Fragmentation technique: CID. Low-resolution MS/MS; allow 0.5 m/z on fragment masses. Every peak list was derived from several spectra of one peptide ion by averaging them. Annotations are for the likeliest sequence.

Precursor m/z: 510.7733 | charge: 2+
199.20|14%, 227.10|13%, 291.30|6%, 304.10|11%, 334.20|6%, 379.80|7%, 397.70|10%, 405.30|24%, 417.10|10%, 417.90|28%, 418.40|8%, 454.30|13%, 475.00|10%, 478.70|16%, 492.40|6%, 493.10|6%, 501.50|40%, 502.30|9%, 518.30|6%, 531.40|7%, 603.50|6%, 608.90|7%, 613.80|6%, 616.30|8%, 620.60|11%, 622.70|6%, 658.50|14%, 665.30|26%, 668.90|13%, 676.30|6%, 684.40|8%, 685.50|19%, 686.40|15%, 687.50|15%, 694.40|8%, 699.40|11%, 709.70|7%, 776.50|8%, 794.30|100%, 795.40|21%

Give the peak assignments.
| m/z | ion |
|---|---|
| 199.20 | a2 |
| 227.10 | b2 |
| 304.10 | y2 |
| 397.70 | y6(2+) |
| 405.30 | y3 |
| 454.30 | y7(2+) |
| 501.50 | precursor-H2O(2+) |
| 518.30 | y4 |
| 616.30 | b5 |
| 665.30 | y5 |
| 699.40 | b6-H2O |
| 794.30 | y6 |
| 795.40 | y6 isotope |

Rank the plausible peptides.
LLEM(+15.99)LTER [confident, 99%]